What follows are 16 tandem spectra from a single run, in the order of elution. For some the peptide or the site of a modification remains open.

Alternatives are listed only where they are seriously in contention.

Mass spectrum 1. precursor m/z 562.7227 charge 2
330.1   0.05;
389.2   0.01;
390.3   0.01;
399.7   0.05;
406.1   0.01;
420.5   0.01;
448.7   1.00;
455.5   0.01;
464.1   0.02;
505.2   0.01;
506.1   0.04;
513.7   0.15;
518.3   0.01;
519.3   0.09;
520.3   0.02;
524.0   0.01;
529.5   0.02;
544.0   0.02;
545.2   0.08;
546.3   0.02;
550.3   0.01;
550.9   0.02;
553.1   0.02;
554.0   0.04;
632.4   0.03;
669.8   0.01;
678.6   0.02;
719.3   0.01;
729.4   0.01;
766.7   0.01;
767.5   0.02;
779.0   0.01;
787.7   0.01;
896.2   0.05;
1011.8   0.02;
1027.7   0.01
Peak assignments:
y5	632.4
y7(2+)	448.7
y7-H3PO4(2+)	399.7
p-H3PO4(2+)	513.7
p-H2O(2+)	554.0
Match: LDPS[+79.9663]PEAC[+57.0215]R
Probability correct: 0.50

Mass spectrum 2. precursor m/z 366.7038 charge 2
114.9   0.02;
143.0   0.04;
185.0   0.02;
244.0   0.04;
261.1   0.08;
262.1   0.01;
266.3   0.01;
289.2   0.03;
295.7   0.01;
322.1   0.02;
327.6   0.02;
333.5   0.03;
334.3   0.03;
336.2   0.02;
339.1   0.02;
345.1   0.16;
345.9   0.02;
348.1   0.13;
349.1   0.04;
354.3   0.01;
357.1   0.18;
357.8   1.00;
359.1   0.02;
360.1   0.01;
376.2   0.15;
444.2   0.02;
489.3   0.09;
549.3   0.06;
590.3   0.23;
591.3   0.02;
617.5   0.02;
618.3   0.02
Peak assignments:
y4	489.3
y5	590.3
b2	143.0
y3-H2O	357.1
a2	114.9
p-H2O(2+)	357.8
y5+i	591.3
Match: AATNISR
Probability correct: 0.45

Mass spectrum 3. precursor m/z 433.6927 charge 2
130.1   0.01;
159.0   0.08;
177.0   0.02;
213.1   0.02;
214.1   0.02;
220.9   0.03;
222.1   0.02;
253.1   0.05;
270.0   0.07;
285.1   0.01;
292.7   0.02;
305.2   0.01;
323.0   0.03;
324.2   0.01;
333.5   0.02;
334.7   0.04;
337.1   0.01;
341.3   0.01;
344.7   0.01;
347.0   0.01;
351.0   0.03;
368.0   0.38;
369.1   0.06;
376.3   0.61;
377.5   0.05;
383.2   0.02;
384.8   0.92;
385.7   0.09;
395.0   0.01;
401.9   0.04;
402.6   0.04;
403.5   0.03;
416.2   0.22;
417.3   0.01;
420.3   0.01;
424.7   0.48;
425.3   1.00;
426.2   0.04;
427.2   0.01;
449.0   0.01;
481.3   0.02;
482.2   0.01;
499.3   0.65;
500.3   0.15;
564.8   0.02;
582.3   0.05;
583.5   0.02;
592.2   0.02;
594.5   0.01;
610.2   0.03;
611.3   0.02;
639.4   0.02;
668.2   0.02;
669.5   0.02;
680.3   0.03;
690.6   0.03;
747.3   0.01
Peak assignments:
y5	499.3
y6	680.3
b2	368.0
y6-H3PO4	582.3
b2-H3PO4	270.0
p-H3PO4(2+)	384.8
p-H2O(2+)	424.7
b2+i	369.1
y5+i	500.3
y6-H3PO4+i	583.5
Match: WT[+79.9663]PPKGT
Probability correct: 0.90
Modifications: phosphorylation on T2
Backbone bonds with an ion: 2 of 6
Protein match: Histone acetyltransferase KAT7 (Kat7, Q5SVQ0)
Order taken from the database: P3-T7

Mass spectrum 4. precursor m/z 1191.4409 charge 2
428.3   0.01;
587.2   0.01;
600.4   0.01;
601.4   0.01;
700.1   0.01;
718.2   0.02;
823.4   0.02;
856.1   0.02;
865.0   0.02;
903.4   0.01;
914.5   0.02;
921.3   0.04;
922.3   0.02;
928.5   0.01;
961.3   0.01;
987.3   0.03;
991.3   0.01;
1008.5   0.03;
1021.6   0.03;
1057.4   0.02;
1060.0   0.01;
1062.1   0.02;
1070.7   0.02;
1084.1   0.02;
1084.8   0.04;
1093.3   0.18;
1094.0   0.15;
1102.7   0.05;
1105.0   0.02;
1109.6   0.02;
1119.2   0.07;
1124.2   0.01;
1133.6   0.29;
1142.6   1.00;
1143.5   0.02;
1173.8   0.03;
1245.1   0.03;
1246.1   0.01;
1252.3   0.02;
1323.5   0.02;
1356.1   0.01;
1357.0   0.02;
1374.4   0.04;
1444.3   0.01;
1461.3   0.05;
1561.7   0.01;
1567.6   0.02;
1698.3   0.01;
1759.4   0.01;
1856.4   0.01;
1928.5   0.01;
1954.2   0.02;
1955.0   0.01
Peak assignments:
y9	921.3
y10	1008.5
b11	1245.1
b12	1374.4
b13	1461.3
y19-H3PO4(2+)	987.3
b6-H3PO4	587.2
b7-H3PO4	718.2
b9-H3PO4	961.3
p-H3PO4(2+)	1142.6
b11+i	1246.1
Match: SGS[+79.9663]EDEMKDADESPGS[+79.9663]GDAPLK
Probability correct: 0.75
Next best: S[+79.9663]GSEDEMKDADESPGS[+79.9663]GDAPLK (prob. 0.20)
Localization is not certain.
Protein match: Calmegin (Clgn, P52194)

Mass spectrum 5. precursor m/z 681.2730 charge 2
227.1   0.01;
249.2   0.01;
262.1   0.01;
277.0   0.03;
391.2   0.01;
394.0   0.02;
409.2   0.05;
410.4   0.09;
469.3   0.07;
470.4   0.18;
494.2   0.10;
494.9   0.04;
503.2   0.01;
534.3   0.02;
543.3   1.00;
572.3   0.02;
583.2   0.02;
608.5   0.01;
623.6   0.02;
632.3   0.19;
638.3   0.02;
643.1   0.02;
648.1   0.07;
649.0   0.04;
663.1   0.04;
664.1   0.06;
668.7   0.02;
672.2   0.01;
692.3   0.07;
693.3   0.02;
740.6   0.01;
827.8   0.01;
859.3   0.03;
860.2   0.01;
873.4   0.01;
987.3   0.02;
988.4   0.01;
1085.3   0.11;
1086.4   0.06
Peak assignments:
y6	692.3
y7	859.3
y8(2+)	494.9
y9	1085.3
y9(2+)	543.3
b2	277.0
y9-H3PO4	987.3
y9-H3PO4(2+)	494.2
b5-H3PO4	572.3
b8-H3PO4	873.4
p-H3PO4(2+)	632.3
y6+i	693.3
y7+i	860.2
y9+i	1086.4
Match: FEPES[+79.9663]PGFESR
Probability correct: 0.90
Modifications: phosphorylation on S5
Backbone bonds with an ion: 4 of 10
Order taken from the database: F1-E2, P6-R11

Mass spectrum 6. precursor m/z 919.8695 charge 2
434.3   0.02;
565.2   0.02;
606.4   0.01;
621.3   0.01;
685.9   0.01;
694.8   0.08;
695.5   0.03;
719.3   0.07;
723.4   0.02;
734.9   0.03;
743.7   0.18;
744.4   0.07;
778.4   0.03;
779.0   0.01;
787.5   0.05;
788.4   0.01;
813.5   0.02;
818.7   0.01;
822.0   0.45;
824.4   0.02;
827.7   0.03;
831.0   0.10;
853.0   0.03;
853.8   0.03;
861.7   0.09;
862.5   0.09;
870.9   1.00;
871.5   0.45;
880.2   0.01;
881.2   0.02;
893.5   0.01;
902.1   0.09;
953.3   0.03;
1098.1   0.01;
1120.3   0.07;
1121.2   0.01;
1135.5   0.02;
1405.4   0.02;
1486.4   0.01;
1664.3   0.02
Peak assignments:
y4	565.2
y7	824.4
y8	953.3
y9	1120.3
y11(2+)	695.5
y12(2+)	743.7
y13(2+)	827.7
b6	719.3
b12	1405.4
y10-H3PO4	1135.5
y13-H3PO4(2+)	778.4
b6-H3PO4	621.3
p-H3PO4(2+)	870.9
y9+i	1121.2
Match: GQS[+79.9663]PRIS[+79.9663]ETSAMC[+57.0215]VR
Probability correct: 0.98
Modifications: phosphorylation on S3, phosphorylation on S7 and carbamidomethylation on C13
Backbone bonds with an ion: 8 of 14
Protein match: Synaptonemal complex protein 2 (Sycp2, Q9CUU3)
Order taken from the database: G1-Q2, R5-I6, T9-A11, C13-R15

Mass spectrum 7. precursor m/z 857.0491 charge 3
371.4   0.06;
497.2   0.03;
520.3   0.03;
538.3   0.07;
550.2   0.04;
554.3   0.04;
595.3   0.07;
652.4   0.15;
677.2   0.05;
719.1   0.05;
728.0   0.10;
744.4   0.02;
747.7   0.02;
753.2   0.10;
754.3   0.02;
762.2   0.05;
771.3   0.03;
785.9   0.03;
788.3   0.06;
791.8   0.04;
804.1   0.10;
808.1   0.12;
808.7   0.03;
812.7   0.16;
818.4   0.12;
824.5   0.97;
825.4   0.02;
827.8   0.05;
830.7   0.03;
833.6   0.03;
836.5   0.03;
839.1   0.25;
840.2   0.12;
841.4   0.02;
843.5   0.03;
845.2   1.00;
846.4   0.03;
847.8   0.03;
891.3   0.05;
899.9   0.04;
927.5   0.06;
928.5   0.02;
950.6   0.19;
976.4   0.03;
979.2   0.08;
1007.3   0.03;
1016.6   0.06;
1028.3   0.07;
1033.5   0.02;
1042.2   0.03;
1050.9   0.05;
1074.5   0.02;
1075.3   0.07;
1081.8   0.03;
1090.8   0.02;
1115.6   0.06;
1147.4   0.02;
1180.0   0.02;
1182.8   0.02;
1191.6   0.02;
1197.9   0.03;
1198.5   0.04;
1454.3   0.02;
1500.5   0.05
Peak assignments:
y3	371.4
y4	538.3
y5	595.3
y6	652.4
y7	753.2
y9	927.5
y11	1115.6
b11	976.4
b15(2+)	728.0
b16(2+)	771.3
b22(2+)	1016.6
y4-H2O	520.3
y5-H3PO4	497.2
y6-H3PO4	554.3
b9-H2O	744.4
b17-H2O(2+)	812.7
b20-H2O(2+)	950.6
b21-H2O(2+)	979.2
y16-H2O(2+) or b10-H2O	845.2
p-H3PO4(3+)	824.5
y7+i	754.3
y9+i	928.5
Match: VAGSEGSSSTLVDYTSTSSTGGS[+79.9663]PVR
Probability correct: 0.90
Modifications: phosphorylation on S23
Backbone bonds with an ion: 9 of 25
Protein match: E3 ubiquitin-protein ligase RBBP6 (Rbbp6, P97868)
Order taken from the database: V1-L11, V12-T15, P24-R26

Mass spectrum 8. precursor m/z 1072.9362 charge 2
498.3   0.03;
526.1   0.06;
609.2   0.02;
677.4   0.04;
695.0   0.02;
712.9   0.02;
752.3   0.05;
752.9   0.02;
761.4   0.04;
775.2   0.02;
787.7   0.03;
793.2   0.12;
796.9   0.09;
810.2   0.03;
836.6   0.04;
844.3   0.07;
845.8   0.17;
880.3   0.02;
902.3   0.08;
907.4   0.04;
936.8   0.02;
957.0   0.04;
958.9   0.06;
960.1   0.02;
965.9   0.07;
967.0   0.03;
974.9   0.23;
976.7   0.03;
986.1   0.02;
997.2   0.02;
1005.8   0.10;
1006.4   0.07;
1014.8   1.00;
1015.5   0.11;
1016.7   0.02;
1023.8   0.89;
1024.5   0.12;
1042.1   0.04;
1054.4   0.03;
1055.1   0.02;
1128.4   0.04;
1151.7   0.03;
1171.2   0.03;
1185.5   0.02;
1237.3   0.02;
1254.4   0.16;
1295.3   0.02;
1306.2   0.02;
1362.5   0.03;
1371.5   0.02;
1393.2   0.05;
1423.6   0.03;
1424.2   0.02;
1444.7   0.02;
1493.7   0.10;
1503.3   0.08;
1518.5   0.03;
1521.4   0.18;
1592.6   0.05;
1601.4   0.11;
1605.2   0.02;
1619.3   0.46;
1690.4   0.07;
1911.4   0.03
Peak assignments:
y5	609.2
y7	793.2
y8	960.1
y11	1306.2
y12	1393.2
y14	1619.3
y14(2+)	810.2
y15	1690.4
y15(2+)	845.8
y16(2+)	902.3
y17(2+)	958.9
y18(2+)	1015.5
b5	526.1
b7	752.3
b10	1128.4
b11	1185.5
b17	1911.4
y7-H3PO4	695.0
y7-H2O	775.2
y12-H3PO4	1295.3
y13-H3PO4	1424.2
y14-H3PO4	1521.4
y14-H2O	1601.4
y15-H3PO4	1592.6
y15-H3PO4(2+)	796.9
b12-H3PO4	1254.4
b14-H2O	1518.5
b17-H3PO4(2+)	907.4
a5	498.3
p-H3PO4(2+)	1023.8
Match: DIILAPESC[+57.0215]EGS[+79.9663]PSS[+79.9663]AHSK
Probability correct: 0.55
Next best: DIILAPESC[+57.0215]EGS[+79.9663]PS[+79.9663]SAHSK (prob. 0.25); DIILAPESC[+57.0215]EGS[+79.9663]PSSAHS[+79.9663]K (prob. 0.10)
Localization is not certain.

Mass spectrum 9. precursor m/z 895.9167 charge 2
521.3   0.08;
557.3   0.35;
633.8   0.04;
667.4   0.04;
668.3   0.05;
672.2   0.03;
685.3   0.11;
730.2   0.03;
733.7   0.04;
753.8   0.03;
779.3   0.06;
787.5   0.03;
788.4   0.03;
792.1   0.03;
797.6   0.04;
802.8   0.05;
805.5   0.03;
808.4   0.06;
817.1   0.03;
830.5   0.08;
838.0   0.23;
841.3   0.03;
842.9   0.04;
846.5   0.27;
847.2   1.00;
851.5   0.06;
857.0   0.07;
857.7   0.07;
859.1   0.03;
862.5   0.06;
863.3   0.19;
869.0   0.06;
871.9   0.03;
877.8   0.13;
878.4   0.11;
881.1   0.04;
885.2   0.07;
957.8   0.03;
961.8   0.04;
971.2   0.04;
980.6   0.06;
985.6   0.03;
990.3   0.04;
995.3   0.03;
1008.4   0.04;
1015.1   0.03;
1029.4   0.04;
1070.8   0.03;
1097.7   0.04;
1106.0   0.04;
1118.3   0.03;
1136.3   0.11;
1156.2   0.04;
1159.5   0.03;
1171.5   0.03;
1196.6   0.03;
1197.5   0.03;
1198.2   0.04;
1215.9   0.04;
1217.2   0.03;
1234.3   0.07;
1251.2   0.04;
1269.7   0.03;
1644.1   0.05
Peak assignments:
y5	557.3
y6	685.3
y10	1029.4
y11	1196.6
b12	1234.3
y6-H2O	667.4
y6-NH3	668.3
b9-H3PO4	808.4
b11-H3PO4	1008.4
b12-H3PO4	1136.3
p-H3PO4(2+)	847.2
Match: FSSSSVS[+79.9663]GSSLQPALEK
Probability correct: 0.60
Next best: FSSSS[+79.9663]VSGSSLQPALEK (prob. 0.10); FSS[+79.9663]SSVSGSSLQPALEK (prob. 0.10); FSSSSVSGS[+79.9663]SLQPALEK (prob. 0.10)
Localization is not certain.
Protein match: Acrosomal protein KIAA1210 (Kiaa1210, E9Q0C6)

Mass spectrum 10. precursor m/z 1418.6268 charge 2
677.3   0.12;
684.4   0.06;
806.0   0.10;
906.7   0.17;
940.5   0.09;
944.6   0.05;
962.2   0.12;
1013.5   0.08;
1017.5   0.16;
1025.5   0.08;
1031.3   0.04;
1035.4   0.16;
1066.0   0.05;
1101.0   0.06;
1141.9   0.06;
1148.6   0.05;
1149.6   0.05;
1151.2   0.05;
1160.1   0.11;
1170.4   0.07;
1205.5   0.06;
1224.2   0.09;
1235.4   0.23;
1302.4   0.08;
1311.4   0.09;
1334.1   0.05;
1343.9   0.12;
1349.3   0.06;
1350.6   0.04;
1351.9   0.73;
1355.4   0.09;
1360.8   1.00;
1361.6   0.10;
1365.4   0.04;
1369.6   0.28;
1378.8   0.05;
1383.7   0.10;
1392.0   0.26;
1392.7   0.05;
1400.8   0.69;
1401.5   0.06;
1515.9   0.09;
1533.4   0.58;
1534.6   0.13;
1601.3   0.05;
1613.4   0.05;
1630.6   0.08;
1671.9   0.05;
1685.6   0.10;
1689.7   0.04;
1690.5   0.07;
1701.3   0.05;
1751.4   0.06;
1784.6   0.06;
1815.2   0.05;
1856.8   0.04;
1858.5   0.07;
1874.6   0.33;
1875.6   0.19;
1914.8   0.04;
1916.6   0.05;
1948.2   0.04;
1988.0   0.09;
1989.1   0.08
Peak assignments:
y6	677.3
y9	1035.4
y10	1148.6
y11	1235.4
y14	1533.4
y17	1874.6
y18	1988.0
y23(2+)	1224.2
y25(2+)	1311.4
b10	962.2
b14	1400.8
y9-H2O	1017.5
y16-H3PO4	1689.7
y17-H2O	1856.8
b11-H2O	1031.3
b13-H3PO4	1205.5
b14-H3PO4	1302.4
b18-NH3	1784.6
p-H3PO4(2+)	1369.6
y17+i	1875.6
y18+i	1989.1
Match: SQSSEGVSSLSSS[+79.9663]PSNSLETQSQSLSR
Probability correct: 0.70
Next best: SQSSEGVSSLSS[+79.9663]SPSNSLETQSQSLSR (prob. 0.10); SQSSEGVSSLS[+79.9663]SSPSNSLETQSQSLSR (prob. 0.10)
Localization is not certain.

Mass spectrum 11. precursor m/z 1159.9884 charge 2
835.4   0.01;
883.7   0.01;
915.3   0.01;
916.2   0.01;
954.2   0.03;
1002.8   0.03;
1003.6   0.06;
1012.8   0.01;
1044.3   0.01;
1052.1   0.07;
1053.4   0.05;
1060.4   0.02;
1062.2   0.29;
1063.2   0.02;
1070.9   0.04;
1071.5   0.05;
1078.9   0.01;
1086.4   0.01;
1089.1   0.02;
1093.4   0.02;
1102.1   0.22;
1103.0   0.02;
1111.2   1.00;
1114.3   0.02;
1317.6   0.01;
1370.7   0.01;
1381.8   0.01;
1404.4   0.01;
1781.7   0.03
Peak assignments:
y15	1781.7
b10	1404.4
Match: Y[+79.9663]FM[+15.9949]HAY[+79.9663]NTISGHMLKTTK
Probability correct: 0.20
Next best: YFM[+15.9949]HAY[+79.9663]NT[+79.9663]ISGHMLKTTK (prob. 0.10); Y[+79.9663]FM[+15.9949]HAYNT[+79.9663]ISGHMLKTTK (prob. 0.10)
Localization is not certain.

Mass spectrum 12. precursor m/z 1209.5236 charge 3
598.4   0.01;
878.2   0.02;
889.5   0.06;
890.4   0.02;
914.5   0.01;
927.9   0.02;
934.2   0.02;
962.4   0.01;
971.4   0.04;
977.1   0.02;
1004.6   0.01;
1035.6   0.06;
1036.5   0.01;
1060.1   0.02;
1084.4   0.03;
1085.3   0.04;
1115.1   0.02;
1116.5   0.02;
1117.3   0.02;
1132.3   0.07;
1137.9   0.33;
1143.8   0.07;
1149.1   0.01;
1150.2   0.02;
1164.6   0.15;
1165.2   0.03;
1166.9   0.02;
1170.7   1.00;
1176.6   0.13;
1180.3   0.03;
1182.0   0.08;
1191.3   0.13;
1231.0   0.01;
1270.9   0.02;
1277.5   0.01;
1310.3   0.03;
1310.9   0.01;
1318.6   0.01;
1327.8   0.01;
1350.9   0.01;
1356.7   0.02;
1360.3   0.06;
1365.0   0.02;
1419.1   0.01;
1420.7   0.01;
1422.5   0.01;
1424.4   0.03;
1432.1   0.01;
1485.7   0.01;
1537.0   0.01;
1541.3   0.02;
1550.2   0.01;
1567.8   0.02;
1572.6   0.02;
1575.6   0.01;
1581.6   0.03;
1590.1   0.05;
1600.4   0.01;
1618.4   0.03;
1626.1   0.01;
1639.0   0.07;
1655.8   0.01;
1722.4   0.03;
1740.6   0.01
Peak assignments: no ion series assigned
Match: unassigned

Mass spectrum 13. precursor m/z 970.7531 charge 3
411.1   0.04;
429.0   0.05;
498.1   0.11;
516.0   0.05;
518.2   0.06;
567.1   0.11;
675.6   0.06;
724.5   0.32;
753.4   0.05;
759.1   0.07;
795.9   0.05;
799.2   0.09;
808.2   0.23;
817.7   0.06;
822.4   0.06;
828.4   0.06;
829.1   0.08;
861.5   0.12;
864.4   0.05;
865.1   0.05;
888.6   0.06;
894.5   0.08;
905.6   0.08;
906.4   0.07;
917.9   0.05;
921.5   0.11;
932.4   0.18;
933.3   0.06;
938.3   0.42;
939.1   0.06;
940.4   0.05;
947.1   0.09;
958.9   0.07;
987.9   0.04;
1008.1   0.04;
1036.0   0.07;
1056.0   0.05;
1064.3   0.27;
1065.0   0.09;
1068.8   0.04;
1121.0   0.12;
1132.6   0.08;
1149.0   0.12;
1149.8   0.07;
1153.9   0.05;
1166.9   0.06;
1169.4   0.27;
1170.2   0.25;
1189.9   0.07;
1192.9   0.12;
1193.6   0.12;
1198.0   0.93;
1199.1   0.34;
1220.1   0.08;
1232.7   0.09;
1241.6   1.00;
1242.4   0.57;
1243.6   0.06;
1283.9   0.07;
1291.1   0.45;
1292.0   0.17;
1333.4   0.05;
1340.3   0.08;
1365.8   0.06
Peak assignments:
y6	753.4
y9	1132.6
y9(2+)	567.1
y12(2+)	724.5
y13(2+)	808.2
y14(2+)	864.4
y17(2+)	1036.0
y18(2+)	1064.3
y19(2+)	1121.0
y20(2+)	1169.4
y21(2+)	1198.0
y22(2+)	1241.6
y23(2+)	1291.1
y13-H3PO4(2+)	759.1
y21-H3PO4(2+)	1149.0
y22-H2O(2+)	1232.7
b4-H2O	411.1
b10-H2O	921.5
b14-H3PO4	1365.8
y23(3+) or y24-H3PO4(3+)	861.5
y22-H3PO4(2+) or b22-NH3(2+)	1192.9
p-H3PO4(3+)	938.3
Match: ETVVSGPLGVEDIS[+79.9663]PSMS[+79.9663]PDDKSFTR
Probability correct: 0.80
Next best: ETVVSGPLGVEDIS[+79.9663]PSMSPDDKS[+79.9663]FTR (prob. 0.10)
Localization is not certain.

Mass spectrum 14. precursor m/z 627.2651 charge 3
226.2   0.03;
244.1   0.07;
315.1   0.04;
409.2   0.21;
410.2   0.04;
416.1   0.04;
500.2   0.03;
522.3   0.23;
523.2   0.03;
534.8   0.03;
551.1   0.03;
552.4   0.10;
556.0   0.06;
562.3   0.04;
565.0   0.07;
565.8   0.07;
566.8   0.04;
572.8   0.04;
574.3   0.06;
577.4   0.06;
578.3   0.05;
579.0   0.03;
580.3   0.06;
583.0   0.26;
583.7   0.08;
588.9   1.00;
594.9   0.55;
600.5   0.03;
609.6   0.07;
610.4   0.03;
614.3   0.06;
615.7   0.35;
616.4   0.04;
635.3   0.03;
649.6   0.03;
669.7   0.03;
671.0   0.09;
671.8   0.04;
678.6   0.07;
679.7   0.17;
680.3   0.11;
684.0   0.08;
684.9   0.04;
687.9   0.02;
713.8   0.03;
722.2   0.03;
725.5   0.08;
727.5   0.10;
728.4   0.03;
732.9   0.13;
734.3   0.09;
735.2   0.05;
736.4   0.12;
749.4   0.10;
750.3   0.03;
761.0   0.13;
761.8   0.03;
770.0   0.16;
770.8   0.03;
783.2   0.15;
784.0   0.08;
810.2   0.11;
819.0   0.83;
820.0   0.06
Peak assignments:
y3	409.2
y4	522.3
y5	635.3
y6	749.4
y9(2+)	583.7
y11(2+)	732.9
y13(2+)	819.0
y14(3+)	588.9
b3	315.1
b4	416.1
b11(2+)	679.7
b12(2+)	736.4
y9-H3PO4(2+)	534.8
y10-H3PO4(2+)	600.5
y12-H3PO4(2+)	734.3
y13-H3PO4(2+)	770.0
b10-H3PO4(2+)	574.3
b11-H2O(2+)	671.0
b12-H2O(2+)	727.5
b13-H3PO4(2+)	761.0
b7-H3PO4 or y12(2+)	783.2
p-H3PO4(3+)	594.9
y3+i	410.2
y4+i	523.2
y6+i	750.3
Match: DQATS[+79.9663]MS[+79.9663]HINLLFSR
Probability correct: 0.98
Modifications: phosphorylation on S5 and phosphorylation on S7
Backbone bonds with an ion: 9 of 14
Protein match: Family with sequence similarity 171, member A1 (Fam171a1, A2ATK9)
Order taken from the database: S5-M6, S7-I9, F13-R15

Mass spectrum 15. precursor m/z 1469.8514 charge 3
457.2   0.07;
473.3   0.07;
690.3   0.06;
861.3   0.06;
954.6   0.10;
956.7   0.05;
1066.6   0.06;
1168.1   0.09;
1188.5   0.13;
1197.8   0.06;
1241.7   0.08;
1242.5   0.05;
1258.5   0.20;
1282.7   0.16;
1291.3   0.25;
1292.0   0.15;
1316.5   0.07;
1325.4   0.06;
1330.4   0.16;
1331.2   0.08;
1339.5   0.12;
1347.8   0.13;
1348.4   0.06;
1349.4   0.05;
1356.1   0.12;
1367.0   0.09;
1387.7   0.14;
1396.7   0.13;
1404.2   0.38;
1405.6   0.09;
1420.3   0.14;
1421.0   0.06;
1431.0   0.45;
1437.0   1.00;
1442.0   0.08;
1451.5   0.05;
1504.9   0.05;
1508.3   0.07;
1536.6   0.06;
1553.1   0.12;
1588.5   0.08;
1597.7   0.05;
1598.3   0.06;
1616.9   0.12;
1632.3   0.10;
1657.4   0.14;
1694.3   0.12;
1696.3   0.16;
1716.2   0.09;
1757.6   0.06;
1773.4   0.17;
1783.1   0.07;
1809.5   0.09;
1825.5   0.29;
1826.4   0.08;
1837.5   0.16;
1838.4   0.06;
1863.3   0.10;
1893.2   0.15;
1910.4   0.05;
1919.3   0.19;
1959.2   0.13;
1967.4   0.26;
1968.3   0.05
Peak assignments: no ion series assigned
Match: no reliable match

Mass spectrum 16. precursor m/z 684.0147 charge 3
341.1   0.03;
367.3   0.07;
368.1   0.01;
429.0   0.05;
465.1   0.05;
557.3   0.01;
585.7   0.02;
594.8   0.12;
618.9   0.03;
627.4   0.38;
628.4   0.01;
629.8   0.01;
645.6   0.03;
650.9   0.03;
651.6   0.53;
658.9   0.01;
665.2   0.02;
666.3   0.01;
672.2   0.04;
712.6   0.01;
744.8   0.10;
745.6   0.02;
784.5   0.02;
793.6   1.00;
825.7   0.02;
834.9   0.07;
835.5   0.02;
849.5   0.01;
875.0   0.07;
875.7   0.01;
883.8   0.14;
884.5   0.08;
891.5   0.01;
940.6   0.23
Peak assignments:
y14(2+)	793.6
y15(2+)	883.8
y16(2+)	940.6
b4	465.1
y14-H2O(2+)	784.5
y15-H3PO4(2+)	834.9
y15-H2O(2+)	875.0
y16-H3PO4(3+)	594.8
b4-H3PO4	367.3
y13(2+) or y14-H3PO4(2+)	744.8
p-H3PO4(3+)	651.6
Match: GLLT[+79.9663]PPSS[+79.9663]PLELLEAKPK
Probability correct: 0.70
Next best: GLLT[+79.9663]PPS[+79.9663]SPLELLEAKPK (prob. 0.20)
Localization is not certain.

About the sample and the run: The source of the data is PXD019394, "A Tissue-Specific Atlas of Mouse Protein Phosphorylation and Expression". Source organism: Mus musculus. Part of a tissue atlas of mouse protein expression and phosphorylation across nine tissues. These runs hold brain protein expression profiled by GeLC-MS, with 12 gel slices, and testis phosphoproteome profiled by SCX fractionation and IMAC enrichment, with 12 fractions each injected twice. The sample was digested using trypsin. Recorded with CID fragmentation (instrument: LTQ Orbitrap). MS2 resolution: low (0.5 m/z tolerance).